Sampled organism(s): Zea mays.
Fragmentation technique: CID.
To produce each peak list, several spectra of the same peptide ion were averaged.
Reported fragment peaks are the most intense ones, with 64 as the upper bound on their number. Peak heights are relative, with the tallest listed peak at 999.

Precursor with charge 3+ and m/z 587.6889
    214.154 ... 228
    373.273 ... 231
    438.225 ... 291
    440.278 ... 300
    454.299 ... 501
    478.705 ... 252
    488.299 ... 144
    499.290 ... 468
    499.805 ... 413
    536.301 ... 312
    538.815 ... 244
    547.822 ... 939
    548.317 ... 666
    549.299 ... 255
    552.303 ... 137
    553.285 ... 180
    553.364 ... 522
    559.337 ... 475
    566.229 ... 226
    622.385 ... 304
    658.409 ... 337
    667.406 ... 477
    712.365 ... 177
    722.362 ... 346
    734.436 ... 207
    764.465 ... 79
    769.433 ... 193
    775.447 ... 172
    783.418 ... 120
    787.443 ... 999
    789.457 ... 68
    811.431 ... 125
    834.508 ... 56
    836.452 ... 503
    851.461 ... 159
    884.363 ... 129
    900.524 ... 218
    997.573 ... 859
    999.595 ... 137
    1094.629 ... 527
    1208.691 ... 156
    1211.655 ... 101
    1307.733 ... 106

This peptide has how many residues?
Length: 16 residues.

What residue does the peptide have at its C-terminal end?
Lysine (K)

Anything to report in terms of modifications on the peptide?
No.

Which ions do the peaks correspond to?
373.273 y3, 488.299 y4, 559.337 y5, 658.409 y6, 787.443 y7, 900.524 y8, 997.573 y9, 499.290 y9²⁺, 1094.629 y10, 547.822 y10²⁺, 1208.691 y11, 1307.733 y12, 454.299 b4, 553.364 b5, 667.406 b6, 764.465 b7, 769.433 y7-H2O, 538.815 y10-H2O²⁺, 440.278 VQIV internal, 536.301 PPIEV internal, 548.317 y10²⁺+i

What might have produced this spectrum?
LVQIVNPPIEVADLIK
Chance of being right: 0.99

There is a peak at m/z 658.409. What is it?
Peak at m/z 658.409, assigned y6: the last 6 residues (VADLIK), charge 1+.

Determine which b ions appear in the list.
b4, b5, b6 and b7.